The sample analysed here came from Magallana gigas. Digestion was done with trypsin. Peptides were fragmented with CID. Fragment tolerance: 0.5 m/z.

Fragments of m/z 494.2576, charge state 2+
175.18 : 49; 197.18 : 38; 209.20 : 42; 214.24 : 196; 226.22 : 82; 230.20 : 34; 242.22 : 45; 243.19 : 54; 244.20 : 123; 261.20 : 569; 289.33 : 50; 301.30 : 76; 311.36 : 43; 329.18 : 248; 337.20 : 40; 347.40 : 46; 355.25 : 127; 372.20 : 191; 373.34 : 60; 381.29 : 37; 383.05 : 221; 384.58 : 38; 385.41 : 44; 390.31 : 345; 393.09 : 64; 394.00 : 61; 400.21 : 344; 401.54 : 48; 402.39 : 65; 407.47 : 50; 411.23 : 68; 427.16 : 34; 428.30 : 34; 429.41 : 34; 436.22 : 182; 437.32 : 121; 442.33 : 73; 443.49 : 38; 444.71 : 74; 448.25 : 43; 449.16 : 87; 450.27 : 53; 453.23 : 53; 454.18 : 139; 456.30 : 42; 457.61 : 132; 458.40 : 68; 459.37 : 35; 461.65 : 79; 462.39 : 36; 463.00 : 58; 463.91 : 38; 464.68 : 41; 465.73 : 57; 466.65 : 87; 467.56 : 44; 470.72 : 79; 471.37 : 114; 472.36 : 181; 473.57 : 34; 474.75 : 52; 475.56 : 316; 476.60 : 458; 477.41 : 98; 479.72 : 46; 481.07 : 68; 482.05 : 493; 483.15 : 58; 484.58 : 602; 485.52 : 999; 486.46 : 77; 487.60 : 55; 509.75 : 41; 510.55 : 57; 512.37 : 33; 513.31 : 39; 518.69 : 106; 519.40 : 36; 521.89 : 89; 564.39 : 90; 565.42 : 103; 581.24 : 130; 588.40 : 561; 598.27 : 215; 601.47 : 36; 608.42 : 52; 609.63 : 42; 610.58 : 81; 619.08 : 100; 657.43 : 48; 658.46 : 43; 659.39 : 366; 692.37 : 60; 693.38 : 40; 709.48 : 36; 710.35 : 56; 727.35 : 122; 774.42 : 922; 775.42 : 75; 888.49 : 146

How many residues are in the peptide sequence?
The peptide has 9 residues.

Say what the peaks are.
261.20 -> y2 +NK, 390.31 -> y3 +E, 588.40 -> y5 +VV, 659.39 -> y6 +A, 774.42 -> y7 +D, 888.49 -> y8 +N, 214.24 -> b2 +VN, 329.18 -> b3 +D, 400.21 -> b4 +A, 598.27 -> b6 +VV, 727.35 -> b7 +E, 243.19 -> y2-H2O, 244.20 -> y2-NH3, 197.18 -> b2-NH3, 581.24 -> b6-NH3, 709.48 -> b7-H2O, 710.35 -> b7-NH3, 372.20 -> y3-H2O or a4, 471.37 -> y4-H2O or a5, 485.52 -> p-H2O++, 775.42 -> y7 iso1

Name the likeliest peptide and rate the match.
VNDAVVENK - 99%

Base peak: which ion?
The m/z 485.52 peak is p-H2O++, meaning the whole peptide after loss of water.

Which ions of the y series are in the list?
y2, y3, y5, y6, y7 and y8.

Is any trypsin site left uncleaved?
Zero.

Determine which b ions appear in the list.
b2, b3, b4, b6 and b7.